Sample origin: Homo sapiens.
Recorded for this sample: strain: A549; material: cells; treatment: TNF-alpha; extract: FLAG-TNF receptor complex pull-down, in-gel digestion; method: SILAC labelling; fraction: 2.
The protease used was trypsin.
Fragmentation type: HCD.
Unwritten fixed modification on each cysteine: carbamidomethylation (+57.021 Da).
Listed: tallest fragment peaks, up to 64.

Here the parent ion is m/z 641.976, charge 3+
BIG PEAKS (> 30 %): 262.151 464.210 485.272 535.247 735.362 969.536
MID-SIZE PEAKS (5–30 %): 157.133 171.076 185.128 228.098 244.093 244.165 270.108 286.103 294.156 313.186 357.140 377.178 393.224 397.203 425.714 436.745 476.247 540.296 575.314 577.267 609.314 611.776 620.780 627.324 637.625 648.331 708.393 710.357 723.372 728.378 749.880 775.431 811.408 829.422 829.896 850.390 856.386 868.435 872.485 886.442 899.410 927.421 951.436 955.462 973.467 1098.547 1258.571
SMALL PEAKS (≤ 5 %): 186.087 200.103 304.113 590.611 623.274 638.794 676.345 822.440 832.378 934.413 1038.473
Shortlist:
- GVHVSFTTGSTDSLASDSR, high
Molecular formula: C79H126N24O32
Monoisotopic mass: 1922.8970 Da
Source protein: Inactive tyrosine-protein kinase PRAG1 (PRAG1, Q86YV5)
Organism: Homo sapiens
Observed mass: 1922.906 Da
Annotation: 535.247 [y5] | 262.151 [y2] | 464.210 [y4] | 735.362 [y7] | 648.331 [y6] | 850.390 [y8] | 185.128 [int. LA] | 294.156 [b3] | 377.178 [y3] | 951.436 [y9] | 886.442 [b9] | 393.224 [b4] | 1258.571 [b13-H2O] | 728.378 [b7] | 157.133 [int. LA-CO] | 955.462 [b10-H2O] | 811.408 [b8-H2O] | 627.324 [b6] | 609.314 [b6-H2O] | 973.467 [b10] | 868.435 [b9-H2O] | 710.357 [b7-H2O] | 286.103 [int. STD-H2O] | 829.422 [b8] | 934.413 [y9-NH3] | 832.378 [y8-H2O] | 304.113 [int. STD] | 1038.473 [y10] | 638.794 [b13++]